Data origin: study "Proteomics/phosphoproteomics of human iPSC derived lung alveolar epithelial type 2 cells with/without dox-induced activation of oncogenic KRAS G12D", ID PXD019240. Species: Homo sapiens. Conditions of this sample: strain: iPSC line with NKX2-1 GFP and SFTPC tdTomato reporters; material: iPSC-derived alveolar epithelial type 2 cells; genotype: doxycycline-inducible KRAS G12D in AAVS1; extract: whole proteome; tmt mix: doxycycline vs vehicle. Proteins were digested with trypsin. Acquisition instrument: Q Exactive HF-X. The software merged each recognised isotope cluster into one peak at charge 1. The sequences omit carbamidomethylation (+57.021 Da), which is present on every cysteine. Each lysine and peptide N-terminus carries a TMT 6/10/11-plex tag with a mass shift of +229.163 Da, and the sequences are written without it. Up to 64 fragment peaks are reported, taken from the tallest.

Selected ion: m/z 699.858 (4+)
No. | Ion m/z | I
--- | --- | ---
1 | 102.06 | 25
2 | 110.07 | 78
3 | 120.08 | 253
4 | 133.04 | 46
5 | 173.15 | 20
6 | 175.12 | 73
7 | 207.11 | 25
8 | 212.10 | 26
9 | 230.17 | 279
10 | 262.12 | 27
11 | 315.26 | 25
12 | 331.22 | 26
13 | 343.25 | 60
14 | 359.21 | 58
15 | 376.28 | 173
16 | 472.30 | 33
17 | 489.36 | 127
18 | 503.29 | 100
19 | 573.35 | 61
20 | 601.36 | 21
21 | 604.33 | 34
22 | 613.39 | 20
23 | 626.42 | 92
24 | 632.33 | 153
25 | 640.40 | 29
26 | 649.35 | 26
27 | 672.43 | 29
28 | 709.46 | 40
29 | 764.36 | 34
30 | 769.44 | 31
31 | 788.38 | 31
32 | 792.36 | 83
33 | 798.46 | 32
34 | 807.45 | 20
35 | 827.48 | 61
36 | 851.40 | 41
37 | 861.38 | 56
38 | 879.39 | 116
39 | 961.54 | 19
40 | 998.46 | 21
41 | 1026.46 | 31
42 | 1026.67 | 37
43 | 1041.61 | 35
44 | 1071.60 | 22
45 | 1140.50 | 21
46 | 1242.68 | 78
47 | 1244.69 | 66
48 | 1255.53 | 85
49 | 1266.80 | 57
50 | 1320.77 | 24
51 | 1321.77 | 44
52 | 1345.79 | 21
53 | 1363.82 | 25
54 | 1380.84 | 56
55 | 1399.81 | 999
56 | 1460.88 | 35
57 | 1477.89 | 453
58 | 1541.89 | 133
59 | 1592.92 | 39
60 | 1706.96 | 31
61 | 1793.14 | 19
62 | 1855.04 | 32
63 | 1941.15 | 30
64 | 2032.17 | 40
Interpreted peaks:
| m/z | ion |
|---|---|
| 376.28 | y1 |
| 489.36 | y2 |
| 626.42 | y3 |
| 1541.89 | y9 |
| 343.25 | b1 |
| 503.29 | b2 |
| 632.33 | b3 |
| 792.36 | b4 |
| 879.39 | b5 |
| 1026.46 | b6 |
| 1140.50 | b7 |
| 1255.53 | b8 |
| 709.46 | y4-CH4SO |
| 1266.80 | y7-CH4SO |
| 1380.84 | y8-CH4SO |
| 1477.89 | y9-CH4SO |
| 1592.92 | y10-CH4SO |
| 1706.96 | y11-CH4SO |
| 861.38 | b5-H2O |
| 315.26 | a1 |
| 604.33 | a3 |
| 764.36 | a4 |
| 851.40 | a5 |
| 998.46 | a6 |
| 640.40 | int(PNAK) |
| 769.44 | int(PNAKE) |
| 102.06 | E immonium |
| 110.07 | H immonium |
| 120.08 | F immonium |
| 133.04 | C(cam) immonium |
| 230.17 | intact tag |
Candidate: LCECSFNDPNAKEM[Oxidation]HLK (prob. 99%)
Modifications: oxidation on M14; Formula: C111[13C]12H197N28[15N]3O36S3; Backbone bonds with an ion: 11 of 16; Stretches of unproven order: P9-M14